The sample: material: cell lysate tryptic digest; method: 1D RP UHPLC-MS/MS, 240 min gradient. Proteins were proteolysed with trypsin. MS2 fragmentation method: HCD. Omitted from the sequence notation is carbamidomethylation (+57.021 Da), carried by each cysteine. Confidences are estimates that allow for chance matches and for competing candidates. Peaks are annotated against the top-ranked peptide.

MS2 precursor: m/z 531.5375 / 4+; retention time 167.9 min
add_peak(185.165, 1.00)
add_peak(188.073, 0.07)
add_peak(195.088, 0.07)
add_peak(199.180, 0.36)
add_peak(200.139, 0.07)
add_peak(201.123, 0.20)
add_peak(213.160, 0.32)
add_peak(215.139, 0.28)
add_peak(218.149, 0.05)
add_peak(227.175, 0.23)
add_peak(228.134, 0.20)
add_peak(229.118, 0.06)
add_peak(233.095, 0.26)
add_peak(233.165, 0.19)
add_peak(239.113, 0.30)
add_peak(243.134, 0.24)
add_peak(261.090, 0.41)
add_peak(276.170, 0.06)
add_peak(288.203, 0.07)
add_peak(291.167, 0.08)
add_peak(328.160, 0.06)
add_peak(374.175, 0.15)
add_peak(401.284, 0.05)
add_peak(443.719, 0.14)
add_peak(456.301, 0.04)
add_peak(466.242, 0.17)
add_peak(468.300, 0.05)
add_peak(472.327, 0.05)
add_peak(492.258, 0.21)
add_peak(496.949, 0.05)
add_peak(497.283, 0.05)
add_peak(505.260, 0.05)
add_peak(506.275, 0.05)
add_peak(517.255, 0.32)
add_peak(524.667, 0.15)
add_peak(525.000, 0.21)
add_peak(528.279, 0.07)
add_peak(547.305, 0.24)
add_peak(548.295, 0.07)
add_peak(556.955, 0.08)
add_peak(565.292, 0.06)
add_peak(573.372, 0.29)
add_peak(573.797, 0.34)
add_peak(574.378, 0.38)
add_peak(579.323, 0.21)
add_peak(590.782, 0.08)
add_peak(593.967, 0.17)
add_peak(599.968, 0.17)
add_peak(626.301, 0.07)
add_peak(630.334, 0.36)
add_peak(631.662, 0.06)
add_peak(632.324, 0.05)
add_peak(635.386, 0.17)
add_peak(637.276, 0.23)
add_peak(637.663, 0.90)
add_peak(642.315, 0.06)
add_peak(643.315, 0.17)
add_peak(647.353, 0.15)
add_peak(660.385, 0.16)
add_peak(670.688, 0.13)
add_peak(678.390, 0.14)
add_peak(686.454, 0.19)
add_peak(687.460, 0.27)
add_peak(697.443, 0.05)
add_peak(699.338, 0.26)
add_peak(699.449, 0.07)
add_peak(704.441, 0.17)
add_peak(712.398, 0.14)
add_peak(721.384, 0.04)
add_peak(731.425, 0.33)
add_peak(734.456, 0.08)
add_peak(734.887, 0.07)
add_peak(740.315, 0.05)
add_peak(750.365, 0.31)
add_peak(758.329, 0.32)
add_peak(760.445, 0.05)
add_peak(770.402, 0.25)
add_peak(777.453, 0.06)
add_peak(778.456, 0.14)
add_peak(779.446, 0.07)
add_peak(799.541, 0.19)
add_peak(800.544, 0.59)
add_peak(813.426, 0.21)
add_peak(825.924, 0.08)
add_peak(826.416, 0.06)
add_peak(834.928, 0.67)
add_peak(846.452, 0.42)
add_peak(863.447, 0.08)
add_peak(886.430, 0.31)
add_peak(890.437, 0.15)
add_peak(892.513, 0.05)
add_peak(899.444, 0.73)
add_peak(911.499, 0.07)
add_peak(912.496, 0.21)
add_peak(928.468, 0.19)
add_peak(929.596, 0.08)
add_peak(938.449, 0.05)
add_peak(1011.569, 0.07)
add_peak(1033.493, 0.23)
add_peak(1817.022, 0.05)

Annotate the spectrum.
a2 at 185.165; b2 at 213.160; y2 at 288.203; y8^2+ at 492.258; y4 at 547.305; y14^3+ at 556.955; y15^3+ at 599.968; y16^3+ at 637.663; y5 at 660.385; y17^3+ at 670.688; y6 at 731.425; y12^2+ at 734.887; y13^2+ at 770.402; y14-H2O^2+ at 825.924; y14-NH3^2+ at 826.416; y14^2+ at 834.928; y7 at 846.452; y15-H2O^2+ at 890.437; y15^2+ at 899.444

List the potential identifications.
LVIEEAERSIHDALCVIR
Certainty: 99%

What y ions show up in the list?
y2, y4, y5, y6, y7, y8, y12, y13, y14, y15, y16 and y17.

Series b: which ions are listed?
b2.

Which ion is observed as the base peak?
You are looking at a2 at m/z 185.165, which corresponds to the first 2 residues (LV), charge 1+, minus CO.

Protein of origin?
T-complex protein 1 subunit delta (CCT4, P50991), residues 396 to 413.